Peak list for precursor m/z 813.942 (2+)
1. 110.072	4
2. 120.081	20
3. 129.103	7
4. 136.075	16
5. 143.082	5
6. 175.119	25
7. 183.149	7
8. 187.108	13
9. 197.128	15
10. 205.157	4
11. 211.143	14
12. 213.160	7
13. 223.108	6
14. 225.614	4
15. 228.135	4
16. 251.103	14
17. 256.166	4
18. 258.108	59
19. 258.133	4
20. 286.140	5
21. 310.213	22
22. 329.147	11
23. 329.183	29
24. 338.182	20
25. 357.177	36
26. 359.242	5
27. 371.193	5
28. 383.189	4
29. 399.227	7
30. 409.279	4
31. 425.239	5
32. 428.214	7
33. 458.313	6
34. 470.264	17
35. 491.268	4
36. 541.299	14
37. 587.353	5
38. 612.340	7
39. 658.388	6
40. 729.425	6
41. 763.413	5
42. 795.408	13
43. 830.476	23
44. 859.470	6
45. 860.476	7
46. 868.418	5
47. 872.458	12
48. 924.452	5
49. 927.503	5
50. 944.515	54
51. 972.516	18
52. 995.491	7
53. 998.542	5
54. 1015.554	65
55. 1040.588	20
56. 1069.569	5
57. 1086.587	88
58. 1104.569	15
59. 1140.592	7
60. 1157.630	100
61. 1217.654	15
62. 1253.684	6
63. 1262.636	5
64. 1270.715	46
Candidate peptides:
#1 AADVIAAANTAAEVALR - moderate
#2 AADVLAAANTAAEVALR - very low
Fragment ions, taking the likeliest candidate:
b2+: 143.082
y1+: 175.119
internal-VI: 213.160
internal-IAA: 256.166
b3+: 258.108
internal-ADV: 286.140
a4+: 329.183
b4+: 357.177
y3+: 359.242
internal-AAEV: 371.193
internal-ADVI: 399.227
y4+: 458.313
b5+: 470.264
b6+: 541.299
y5+: 587.353
b7+: 612.340
y6+: 658.388
y7+: 729.425
y8+: 830.476
y9-NH3+: 927.503
y9+: 944.515
y10+: 1015.554
y11-NH3+: 1069.569
y11+: 1086.587
y12-NH3+: 1140.592
y12+: 1157.630
y13-NH3+: 1253.684
y13+: 1270.715

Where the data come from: Species of origin: Solanum lycopersicum. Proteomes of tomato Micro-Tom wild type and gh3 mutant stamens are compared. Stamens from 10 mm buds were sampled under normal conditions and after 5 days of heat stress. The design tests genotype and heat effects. The sample: strain: Micro-Tom; material: stamens from 10 mm floral buds. Enzymatic digestion was performed using trypsin. The peptides were measured on Q Exactive.